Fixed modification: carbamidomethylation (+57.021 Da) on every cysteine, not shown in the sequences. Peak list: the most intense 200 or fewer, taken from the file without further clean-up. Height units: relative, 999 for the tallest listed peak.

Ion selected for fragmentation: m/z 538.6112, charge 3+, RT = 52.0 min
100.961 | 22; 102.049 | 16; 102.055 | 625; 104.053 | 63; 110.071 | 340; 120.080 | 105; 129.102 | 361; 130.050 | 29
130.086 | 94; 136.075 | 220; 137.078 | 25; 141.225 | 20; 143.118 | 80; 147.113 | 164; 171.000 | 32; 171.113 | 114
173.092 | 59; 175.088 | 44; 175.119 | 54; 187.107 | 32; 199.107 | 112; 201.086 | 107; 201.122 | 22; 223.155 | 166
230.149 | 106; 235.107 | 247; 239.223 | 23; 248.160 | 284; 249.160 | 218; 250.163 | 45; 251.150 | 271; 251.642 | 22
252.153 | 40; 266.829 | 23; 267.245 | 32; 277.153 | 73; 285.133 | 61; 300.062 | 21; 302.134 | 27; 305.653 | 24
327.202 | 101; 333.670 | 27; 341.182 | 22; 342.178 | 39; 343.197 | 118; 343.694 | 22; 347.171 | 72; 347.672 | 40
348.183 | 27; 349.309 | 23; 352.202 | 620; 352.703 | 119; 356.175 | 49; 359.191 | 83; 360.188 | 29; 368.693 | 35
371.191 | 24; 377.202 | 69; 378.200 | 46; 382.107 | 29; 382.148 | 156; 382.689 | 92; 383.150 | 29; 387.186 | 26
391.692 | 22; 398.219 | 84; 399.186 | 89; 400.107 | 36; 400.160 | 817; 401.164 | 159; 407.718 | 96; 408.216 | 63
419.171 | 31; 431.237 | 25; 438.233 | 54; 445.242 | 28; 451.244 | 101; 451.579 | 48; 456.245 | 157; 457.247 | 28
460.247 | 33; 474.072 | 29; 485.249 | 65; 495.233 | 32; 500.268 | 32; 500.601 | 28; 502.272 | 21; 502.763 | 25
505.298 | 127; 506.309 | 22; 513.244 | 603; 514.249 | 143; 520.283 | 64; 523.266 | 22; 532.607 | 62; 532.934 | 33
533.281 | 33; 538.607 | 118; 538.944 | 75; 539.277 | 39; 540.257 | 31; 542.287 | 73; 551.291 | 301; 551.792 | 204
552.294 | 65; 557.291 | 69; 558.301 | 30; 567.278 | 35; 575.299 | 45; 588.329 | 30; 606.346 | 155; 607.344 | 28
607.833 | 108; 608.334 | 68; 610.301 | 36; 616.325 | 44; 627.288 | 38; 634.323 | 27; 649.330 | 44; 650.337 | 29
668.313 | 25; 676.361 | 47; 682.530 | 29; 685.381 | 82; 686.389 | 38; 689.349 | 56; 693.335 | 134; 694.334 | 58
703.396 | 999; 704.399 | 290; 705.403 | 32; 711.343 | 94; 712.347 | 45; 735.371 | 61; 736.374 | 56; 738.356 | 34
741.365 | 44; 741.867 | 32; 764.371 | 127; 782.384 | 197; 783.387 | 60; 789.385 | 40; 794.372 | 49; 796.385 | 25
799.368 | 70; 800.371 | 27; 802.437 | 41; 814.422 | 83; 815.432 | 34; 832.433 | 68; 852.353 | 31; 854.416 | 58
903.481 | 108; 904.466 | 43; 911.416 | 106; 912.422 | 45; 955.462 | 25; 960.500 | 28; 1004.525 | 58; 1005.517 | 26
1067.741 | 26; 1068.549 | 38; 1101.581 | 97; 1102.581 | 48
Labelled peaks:
147.113 y1
248.160 y2
377.202 y3
505.298 y4
606.346 y5
703.396 y6
352.202 y6++
832.433 y7
903.481 y8
1004.525 y9
502.763 y9++
1101.581 y10
551.291 y10++
607.833 y11++
676.361 y12++
451.244 y12+++
500.268 y13+++
400.160 b3
513.244 b4
610.301 b5
305.653 b5++
711.343 b6
356.175 b6++
782.384 b7
391.692 b7++
911.416 b8
129.102 y1-H2O
130.086 y1-NH3
230.149 y2-H2O
359.191 y3-H2O
588.329 y5-H2O
685.381 y6-H2O
343.197 y6-H2O++
814.422 y7-H2O
407.718 y7-H2O++
542.287 y10-H2O++
382.148 b3-H2O
495.233 b4-H2O
693.335 b6-H2O
347.171 b6-H2O++
764.371 b7-H2O
382.689 b7-H2O++
235.107 a2
485.249 a4
532.607 precursor-H2O+++
532.934 precursor-NH3+++
538.607 precursor+++
171.113 internal PT-CO
173.092 internal TA
199.107 internal PT
201.086 internal AE
223.155 internal HL-CO
251.150 internal HL
285.133 internal FH
302.134 internal TAE
327.202 internal PTK
398.219 internal FHL
399.186 internal PTAE
456.245 internal EPTK
557.291 internal PTKET
102.055 immonium E
110.071 immonium H
120.080 immonium F
252.153 internal HL isotope
347.672 b6-H2O++ isotope
352.703 y6++ isotope
383.150 b3-H2O isotope
401.164 b3 isotope
408.216 y7-H2O++ isotope
451.579 y12+++ isotope
457.247 internal EPTK isotope
500.601 y13+++ isotope
514.249 b4 isotope
538.944 precursor+++ isotope
539.277 precursor+++ 2nd isotope
551.792 y10++ isotope
552.294 y10++ 2nd isotope
607.344 y5 isotope
608.334 y11++ isotope
686.389 y6-H2O isotope
694.334 b6-H2O isotope
704.399 y6 isotope
705.403 y6 2nd isotope
712.347 b6 isotope
783.387 b7 isotope
815.432 y7-H2O isotope
912.422 b8 isotope
1102.581 y10 isotope
Peptide: DFHLPTAEPTKETK (99%)
Modifications: none | Calculated mass: 1612.8097 Da | Matched intensity: 80% | Bond coverage: 13 of 13 | Observed mass: 1612.812 Da | Order not shown by the fragments: none

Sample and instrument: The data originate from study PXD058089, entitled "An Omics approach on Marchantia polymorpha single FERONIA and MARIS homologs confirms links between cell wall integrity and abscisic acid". The material is from Marchantia polymorpha. Recorded for this sample: run type: fraction series; material: thallus with rhizoids; pooled conditions: Tak-1, Tak-2, Mpfer-1, Mpmri-1; extract: strong cation exchange fractionation; fraction: SCX fraction 8. Proteins were digested with trypsin. Instrument: Q Exactive Plus (fragmentation by HCD).